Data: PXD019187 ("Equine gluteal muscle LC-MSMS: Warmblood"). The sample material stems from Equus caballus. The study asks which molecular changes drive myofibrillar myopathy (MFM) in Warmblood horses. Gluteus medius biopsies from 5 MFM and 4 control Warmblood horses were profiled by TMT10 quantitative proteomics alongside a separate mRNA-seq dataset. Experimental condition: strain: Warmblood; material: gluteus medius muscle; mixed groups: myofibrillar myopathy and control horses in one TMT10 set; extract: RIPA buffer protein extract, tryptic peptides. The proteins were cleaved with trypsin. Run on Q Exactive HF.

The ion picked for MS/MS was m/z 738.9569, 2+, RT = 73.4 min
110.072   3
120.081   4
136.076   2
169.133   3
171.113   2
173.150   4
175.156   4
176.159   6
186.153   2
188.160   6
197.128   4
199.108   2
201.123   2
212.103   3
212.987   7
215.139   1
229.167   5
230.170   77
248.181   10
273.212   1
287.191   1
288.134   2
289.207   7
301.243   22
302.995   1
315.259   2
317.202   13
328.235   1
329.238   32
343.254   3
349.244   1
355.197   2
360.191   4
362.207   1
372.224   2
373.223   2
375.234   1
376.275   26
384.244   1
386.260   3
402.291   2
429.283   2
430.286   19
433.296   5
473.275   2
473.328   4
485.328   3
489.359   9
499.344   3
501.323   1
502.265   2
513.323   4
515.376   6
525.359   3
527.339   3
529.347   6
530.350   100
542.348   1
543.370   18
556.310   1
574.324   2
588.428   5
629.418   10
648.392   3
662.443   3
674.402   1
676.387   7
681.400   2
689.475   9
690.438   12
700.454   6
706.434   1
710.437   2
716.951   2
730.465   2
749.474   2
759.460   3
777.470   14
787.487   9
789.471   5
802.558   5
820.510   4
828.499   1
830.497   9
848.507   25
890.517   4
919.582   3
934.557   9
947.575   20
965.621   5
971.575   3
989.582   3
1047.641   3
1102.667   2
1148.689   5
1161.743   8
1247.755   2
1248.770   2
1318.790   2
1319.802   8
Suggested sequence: [+229.1629]-VTLFSAVPGK[+229.1629]
Confidence: 0.99
Theoretical neutral mass: 1475.9117 Da | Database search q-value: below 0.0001 | From protein: Acyl-coenzyme A thioesterase 13 (ACOT13, A0A3Q2HGG3) | Order not shown by the fragments: none
Explained peaks: 376.28: y1, 433.30: y2, 530.35: y3, 629.42: y4, 700.45: y5, 787.49: y6, 934.56: y7, 1047.64: y8, 1148.69: y9, 329.24: b1, 430.29: b2, 543.37: b3, 690.44: b4, 777.47: b5, 848.51: b6, 947.58: b7, 513.32: y3-NH3, 525.36: b3-H2O, 759.46: b5-H2O, 830.50: b6-H2O, 301.24: a1, 402.29: a2, 515.38: a3, 662.44: a4, 749.47: a5, 820.51: a6, 919.58: a7, 169.13: internal VP-CO, 171.11: internal AV, 197.13: internal VP, 215.14: internal TL, 355.20: internal SAVP, 362.21: internal TLF, 120.08: immonium F, 230.17: intact tag